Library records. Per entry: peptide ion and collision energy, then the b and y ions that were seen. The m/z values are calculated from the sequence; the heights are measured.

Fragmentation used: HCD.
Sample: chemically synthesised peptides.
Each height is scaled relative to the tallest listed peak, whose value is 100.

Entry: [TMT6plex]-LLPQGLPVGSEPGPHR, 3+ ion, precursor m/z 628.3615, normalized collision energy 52
```
(175.119, 18) y1+
(312.178, 1) y2+
(343.254, 100) b1+
(390.193, 1) y7++
(409.231, 3) y3+
(456.338, 98) b2+
(466.252, 4) y4+
(553.391, 2) b3+
(563.305, 18) y5+
(681.450, 9) b4+
(738.471, 8) b5+
(836.401, 4) y8+
(935.469, 2) y9+
```

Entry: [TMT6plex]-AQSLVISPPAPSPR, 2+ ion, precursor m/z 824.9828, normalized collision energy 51
```
(175.119, 28) y1+
(272.172, 21) y2+
(301.207, 68) b1+
(359.204, 2) y3+
(429.266, 70) b2+
(456.257, 15) y4+
(516.298, 100) b3+
(527.294, 3) y5+
(624.346, 6) y6+
(629.382, 72) b4+
(721.399, 11) y7+
(728.450, 36) b5+
(808.431, 3) y8+
(841.534, 5) b6+
(921.515, 2) y9+
(928.567, 2) b7+
(1020.584, 1) y10+
```

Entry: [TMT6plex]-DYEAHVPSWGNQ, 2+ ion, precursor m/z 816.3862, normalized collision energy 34
```
(147.076, 11) y1+
(261.119, 9) y2+
(318.141, 4) y3+
(345.197, 35) b1+
(472.737, 15) b6++
(504.220, 10) y4+
(508.260, 8) b2+
(521.264, 2) b7++
(564.780, 6) b8++
(591.252, 3) y5+
(637.303, 45) b3+
(688.305, 31) y6+
(708.340, 100) b4+
(845.399, 98) b5+
(944.468, 35) b6+
(1128.552, 1) b8+
```

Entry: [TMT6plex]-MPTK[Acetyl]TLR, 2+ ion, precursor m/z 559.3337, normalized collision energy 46
```
(175.119, 100) y1+
(288.203, 14) y2+
(361.211, 76) b1+
(389.251, 7) y3+
(458.263, 4) b2+
(660.404, 13) y5+
(729.417, 15) b4+
(757.457, 53) y6+
(830.464, 7) b5+
```

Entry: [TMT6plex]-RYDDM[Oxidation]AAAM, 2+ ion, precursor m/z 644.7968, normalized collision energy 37
```
(150.058, 30) y1+
(221.095, 20) y2+
(386.271, 3) b1+
(390.198, 100) b4++
(463.716, 39) b5++
(499.234, 32) b6++
(534.753, 27) b7++
(549.335, 1) b2+
(570.271, 7) b8++
(664.362, 12) b3+
(779.389, 30) b4+
(926.424, 4) b5+
(997.461, 6) b6+
(1068.498, 9) b7+
```

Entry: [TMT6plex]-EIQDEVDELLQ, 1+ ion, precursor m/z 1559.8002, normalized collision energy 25
```
(359.213, 7) b1+
(472.297, 10) b2+
(600.355, 14) b3+
(715.382, 43) b4+
(844.425, 22) b5+
(943.493, 41) b6+
(1058.520, 58) b7+
(1088.511, 3) y9+
(1187.563, 55) b8+
(1201.595, 2) y10+
(1300.647, 90) b9+
(1413.731, 100) b10+
```

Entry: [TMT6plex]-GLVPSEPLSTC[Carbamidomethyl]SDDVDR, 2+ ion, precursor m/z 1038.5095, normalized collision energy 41
```
(175.119, 41) y1+
(287.192, 54) b1+
(290.146, 4) y2+
(389.214, 30) y3+
(400.276, 100) b2+
(499.344, 39) b3+
(504.241, 22) y4+
(619.268, 2) y5+
(683.429, 3) b5+
(706.300, 2) y6+
(812.472, 7) b6+
(866.331, 2) y7+
(967.379, 2) y8+
(1054.411, 2) y9+
(1264.547, 7) y11+
(1577.675, 4) y14+
```

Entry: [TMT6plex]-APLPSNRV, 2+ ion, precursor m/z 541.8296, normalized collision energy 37
```
(118.086, 1) y1+
(274.187, 3) y2+
(301.207, 100) b1+
(343.203, 2) y6++
(388.230, 3) y3+
(398.260, 6) b2+
(483.290, 2) b7++
(511.344, 61) b3+
(572.315, 17) y5+
(608.397, 1) b4+
(685.399, 7) y6+
(695.429, 6) b5+
(782.452, 35) y7+
(809.472, 5) b6+
```

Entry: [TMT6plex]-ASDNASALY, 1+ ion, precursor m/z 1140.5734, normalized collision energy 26
```
(301.207, 8) b1+
(388.239, 5) b2+
(503.266, 40) b3+
(617.309, 17) b4+
(688.346, 31) b5+
(775.378, 37) b6+
(846.415, 71) b7+
(959.500, 100) b8+
```

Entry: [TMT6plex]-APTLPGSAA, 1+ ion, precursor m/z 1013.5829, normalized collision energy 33
```
(248.124, 1) y3+
(301.207, 59) b1+
(398.260, 4) b2+
(402.198, 64) y5+
(499.308, 51) b3+
(515.282, 11) y6+
(612.392, 100) b4+
(709.445, 2) b5+
(713.383, 19) y8+
(766.466, 6) b6+
(853.498, 11) b7+
(924.535, 7) b8+
```

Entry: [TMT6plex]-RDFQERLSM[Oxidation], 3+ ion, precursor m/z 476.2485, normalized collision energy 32
```
(166.053, 36) y1+
(193.639, 14) b1++
(251.153, 100) b2++
(253.085, 20) y2+
(324.687, 8) b3++
(386.271, 2) b1+
(388.716, 24) b4++
(453.238, 52) b5++
(522.270, 18) y4+
(531.288, 22) b6++
(587.830, 4) b7++
(631.346, 66) b8++
(648.367, 12) b3+
(651.313, 18) y5+
(779.372, 12) y6+
(905.468, 4) b5+
(926.440, 12) y7+
```

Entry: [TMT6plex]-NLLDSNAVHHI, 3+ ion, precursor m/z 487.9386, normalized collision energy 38
```
(132.102, 5) y1+
(253.148, 1) y4++
(269.161, 36) y2+
(288.666, 1) y5++
(344.213, 48) b1+
(345.688, 1) y6++
(406.220, 24) y3+
(457.297, 100) b2+
(505.288, 6) y4+
(570.381, 19) b3+
(576.325, 5) y5+
(685.408, 34) b4+
(690.368, 3) y6+
(772.440, 8) b5+
(777.400, 3) y7+
(886.483, 4) b6+
(892.427, 4) y8+
(957.520, 3) b7+
```

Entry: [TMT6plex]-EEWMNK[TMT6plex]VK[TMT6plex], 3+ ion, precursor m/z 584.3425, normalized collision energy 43
```
(359.213, 57) b1+
(376.276, 100) y1+
(416.805, 7) y3++
(473.826, 15) y4++
(475.344, 46) y2+
(488.255, 87) b2+
(539.346, 16) y5++
(632.386, 19) y6++
(638.842, 21) b6++
(674.335, 41) b3+
(688.376, 10) b7++
(696.907, 16) y7++
(805.375, 18) b4+
(832.602, 3) y3+
(919.418, 16) b5+
(946.645, 7) y4+
(1077.685, 4) y5+
```